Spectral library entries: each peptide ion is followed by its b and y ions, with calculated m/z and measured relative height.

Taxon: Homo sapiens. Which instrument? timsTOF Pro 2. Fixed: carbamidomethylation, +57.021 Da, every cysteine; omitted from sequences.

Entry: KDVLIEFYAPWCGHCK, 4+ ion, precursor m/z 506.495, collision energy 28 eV
```
- mz[244.129] = 61 (b2)
- mz[307.143] = 60 (y2)
- mz[343.198] = 57 (b3)
- mz[444.202] = 57 (y3)
- mz[456.282] = 100 (b4)
- mz[472.697] = 97 (y7++)
- mz[501.224] = 68 (y4)
- mz[508.215] = 94 (y8++)
- mz[569.366] = 55 (b5)
- mz[661.254] = 55 (y5)
- mz[663.281] = 54 (y10++)
- mz[698.408] = 39 (b6)
- mz[845.477] = 47 (b7)
- mz[847.334] = 62 (y6)
- mz[944.387] = 45 (y7)
- mz[1008.540] = 48 (b8)
- mz[1015.424] = 59 (y8)
- mz[1178.487] = 68 (y9)
```

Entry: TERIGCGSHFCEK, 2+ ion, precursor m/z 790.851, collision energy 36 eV
```
- mz[436.186] = 64 (y3)
- mz[583.254] = 98 (y4)
- mz[717.335] = 68 (b6)
- mz[774.356] = 100 (b7)
- mz[998.447] = 50 (b9)
- mz[1081.419] = 57 (y9)
- mz[1145.516] = 30 (b10)
```

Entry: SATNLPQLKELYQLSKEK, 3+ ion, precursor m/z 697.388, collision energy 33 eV
```
- mz[374.167] = 31 (b4)
- mz[404.250] = 21 (y3)
- mz[448.248] = 35 (y7++)
- mz[487.251] = 37 (b5)
- mz[491.282] = 31 (y4)
- mz[504.790] = 32 (y8++)
- mz[541.796] = 51 (b10++)
- mz[569.311] = 51 (y9++)
- mz[598.338] = 33 (b11++)
- mz[604.366] = 41 (y5)
- mz[633.359] = 27 (y10++)
- mz[689.901] = 3 (y11++)
- mz[712.362] = 30 (b7)
- mz[732.425] = 40 (y6)
- mz[753.930] = 27 (y12++)
- mz[802.456] = 72 (y13++)
- mz[825.446] = 13 (b8)
- mz[858.998] = 30 (y14++)
- mz[895.488] = 26 (y7)
- mz[908.004] = 40 (b16++)
- mz[916.020] = 44 (y15++)
- mz[966.544] = 100 (y16++)
- mz[972.525] = 35 (b17++)
- mz[1002.062] = 31 (y17++)
- mz[1008.572] = 28 (y8)
- mz[1082.584] = 25 (b10)
- mz[1137.615] = 18 (y9)
- mz[1358.731] = 29 (b12)
- mz[1378.794] = 20 (y11)
- mz[1603.905] = 14 (y13)
```

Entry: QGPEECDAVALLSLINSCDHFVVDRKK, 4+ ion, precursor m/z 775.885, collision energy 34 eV
```
- mz[514.804] = 15 (y8++)
- mz[541.225] = 34 (b5)
- mz[546.336] = 13 (y4)
- mz[645.404] = 28 (y5)
- mz[652.332] = 25 (y10++)
- mz[695.848] = 28 (y11++)
- mz[701.256] = 24 (b6)
- mz[744.473] = 7 (y6)
- mz[752.870] = 56 (y12++)
- mz[809.412] = 100 (y13++)
- mz[816.283] = 22 (b7)
- mz[865.954] = 42 (y14++)
- mz[887.320] = 32 (b8)
- mz[909.470] = 98 (y15++)
- mz[966.012] = 39 (y16++)
- mz[986.388] = 29 (b9)
- mz[1022.554] = 34 (y17++)
- mz[1028.600] = 26 (y8)
- mz[1057.426] = 35 (b10)
- mz[1058.073] = 35 (y18++)
- mz[1107.607] = 14 (y19++)
- mz[1170.510] = 15 (b11)
- mz[1283.594] = 22 (b12)
- mz[1370.626] = 18 (b13)
- mz[1504.733] = 6 (y12)
```

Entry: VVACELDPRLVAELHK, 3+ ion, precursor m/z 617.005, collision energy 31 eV
```
- mz[531.825] = 79 (y9++)
- mz[559.254] = 19 (b5)
- mz[589.338] = 22 (y10++)
- mz[672.339] = 15 (b6)
- mz[696.404] = 29 (y6)
- mz[710.401] = 31 (y12++)
- mz[787.365] = 48 (b7)
- mz[790.417] = 60 (y13++)
- mz[825.935] = 100 (y14++)
- mz[851.951] = 21 (b15++)
- mz[875.469] = 26 (y15++)
- mz[1062.642] = 16 (y9)
```

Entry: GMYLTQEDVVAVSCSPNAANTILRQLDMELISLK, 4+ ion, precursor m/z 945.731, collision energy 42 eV
```
- mz[347.229] = 96 (y3)
- mz[352.133] = 88 (b3)
- mz[460.313] = 82 (y4)
- mz[465.217] = 54 (b4)
- mz[894.008] = 80 (y15++)
- mz[929.527] = 46 (y16++)
- mz[948.507] = 78 (y8)
- mz[965.046] = 54 (y17++)
- mz[1022.067] = 56 (y18++)
- mz[1037.461] = 88 (b9)
- mz[1070.593] = 61 (y19++)
- mz[1114.109] = 41 (y20++)
- mz[1194.125] = 67 (y21++)
- mz[1207.566] = 43 (b11)
- mz[1237.641] = 71 (y22++)
- mz[1287.175] = 100 (y23++)
- mz[1322.693] = 40 (y24++)
```

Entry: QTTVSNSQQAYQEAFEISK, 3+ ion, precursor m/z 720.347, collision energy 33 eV
```
- mz[230.114] = 27 (b2)
- mz[234.145] = 14 (y2)
- mz[331.161] = 19 (b3)
- mz[412.213] = 40 (y7++)
- mz[430.230] = 35 (b4)
- mz[476.271] = 25 (y4)
- mz[517.262] = 25 (b5)
- mz[557.774] = 34 (y9++)
- mz[623.340] = 27 (y5)
- mz[631.305] = 17 (b6)
- mz[657.322] = 37 (y11++)
- mz[694.377] = 23 (y6)
- mz[718.337] = 10 (b7)
- mz[721.352] = 100 (y12++)
- mz[823.420] = 15 (y7)
- mz[846.395] = 6 (b8)
- mz[914.939] = 22 (y16++)
- mz[951.478] = 13 (y8)
- mz[974.454] = 13 (b9)
- mz[1045.491] = 23 (b10)
- mz[1114.542] = 7 (y9)
- mz[1185.579] = 16 (y10)
- mz[1208.554] = 14 (b11)
- mz[1313.637] = 20 (y11)
```

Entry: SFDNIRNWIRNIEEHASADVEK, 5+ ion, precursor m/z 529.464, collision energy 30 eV
```
- mz[375.224] = 100 (y3)
- mz[490.251] = 41 (y4)
- mz[561.288] = 65 (y5)
- mz[648.320] = 54 (y6)
- mz[719.357] = 30 (y7)
- mz[856.416] = 44 (y8)
```

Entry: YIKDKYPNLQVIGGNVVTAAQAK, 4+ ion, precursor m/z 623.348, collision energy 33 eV
```
- mz[277.155] = 11 (b2)
- mz[346.208] = 17 (y3)
- mz[405.250] = 9 (b3)
- mz[417.246] = 24 (y4)
- mz[488.283] = 28 (y5)
- mz[511.769] = 12 (b8++)
- mz[520.277] = 8 (b4)
- mz[568.311] = 18 (b9++)
- mz[589.330] = 100 (y6)
- mz[632.340] = 9 (b10++)
- mz[648.372] = 12 (b5)
- mz[681.874] = 23 (b11++)
- mz[688.399] = 12 (y7)
- mz[738.417] = 22 (b12++)
- mz[766.927] = 7 (b13++)
- mz[787.467] = 14 (y8)
- mz[795.438] = 10 (b14++)
- mz[811.435] = 6 (b6)
- mz[852.459] = 33 (b15++)
- mz[901.994] = 13 (b16++)
- mz[908.488] = 6 (b7)
- mz[958.532] = 5 (y10)
- mz[1015.553] = 14 (y11)
- mz[1022.531] = 3 (b8)
- mz[1128.637] = 7 (y12)
- mz[1135.615] = 4 (b9)
- mz[1263.673] = 12 (b10)
- mz[1362.742] = 9 (b11)
```

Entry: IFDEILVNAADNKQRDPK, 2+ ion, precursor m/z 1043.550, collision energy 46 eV
```
- mz[244.166] = 83 (y2)
- mz[359.193] = 60 (y3)
- mz[376.187] = 40 (b3)
- mz[505.229] = 48 (b4)
- mz[618.313] = 97 (b5)
- mz[885.490] = 100 (y7)
```

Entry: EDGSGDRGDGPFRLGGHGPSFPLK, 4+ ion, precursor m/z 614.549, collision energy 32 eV
```
- mz[344.705] = 100 (y6++)
- mz[357.250] = 57 (y3)
- mz[373.216] = 69 (y7++)
- mz[504.318] = 62 (y4)
- mz[555.309] = 68 (y11++)
- mz[591.350] = 33 (y5)
- mz[688.403] = 38 (y6)
- mz[745.424] = 52 (y7)
- mz[783.931] = 66 (y15++)
- mz[787.353] = 45 (b16++)
- mz[884.393] = 71 (b18++)
- mz[889.328] = 23 (b9)
```

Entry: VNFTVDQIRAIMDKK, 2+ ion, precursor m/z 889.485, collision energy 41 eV
```
- mz[214.119] = 71 (b2)
- mz[275.208] = 56 (y2)
- mz[361.187] = 95 (b3)
- mz[390.235] = 48 (y3)
- mz[521.275] = 100 (y4)
- mz[705.396] = 35 (y6)
- mz[861.497] = 24 (y7)
- mz[974.582] = 46 (y8)
- mz[1073.574] = 66 (b9)
- mz[1102.640] = 50 (y9)
- mz[1257.695] = 38 (b11)
- mz[1388.735] = 41 (b12)
- mz[1503.762] = 49 (b13)
```